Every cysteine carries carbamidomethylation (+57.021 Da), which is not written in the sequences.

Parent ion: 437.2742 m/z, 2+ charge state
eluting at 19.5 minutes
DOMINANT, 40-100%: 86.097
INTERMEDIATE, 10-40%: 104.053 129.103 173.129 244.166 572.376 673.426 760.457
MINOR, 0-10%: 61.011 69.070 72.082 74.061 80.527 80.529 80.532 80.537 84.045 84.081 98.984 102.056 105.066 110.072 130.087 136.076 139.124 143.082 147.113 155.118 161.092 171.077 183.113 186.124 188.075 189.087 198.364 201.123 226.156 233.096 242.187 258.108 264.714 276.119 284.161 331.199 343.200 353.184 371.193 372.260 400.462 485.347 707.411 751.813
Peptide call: ISTSIKPK (very strong)
Modified residues: none; Mass error: +0.8 ppm; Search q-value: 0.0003; Measured neutral mass: 872.534 Da; Order taken from the database: none
Annotation:
- y1, 147.113
- y2, 244.166
- y3, 372.260
- y4, 485.347
- y5, 572.376
- y6, 673.426
- y7, 760.457
- b2, 201.123
- y1-H2O, 129.103
- y1-NH3, 130.087
- y2-H2O, 226.156
- b2-H2O, 183.113
- b3-H2O, 284.161
- b4-H2O, 371.193
- a2, 173.129
- int ST-CO, 161.092
- int ST-H2O, 171.077
- int ST, 189.087
- int IK, 242.187
- int STS-H2O, 258.108
- int STS, 276.119
- Imm-T, 74.061
- Imm-K-NH3, 84.081
- Imm-L/I, 86.097

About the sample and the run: Sample from Schistosoma mansoni. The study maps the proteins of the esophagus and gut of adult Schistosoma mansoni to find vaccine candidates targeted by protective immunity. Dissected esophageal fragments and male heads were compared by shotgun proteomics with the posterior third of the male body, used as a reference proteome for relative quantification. The sample: material: esophageal fragment; time: adult, 45 days after mouse infection. Protein cleavage by trypsin.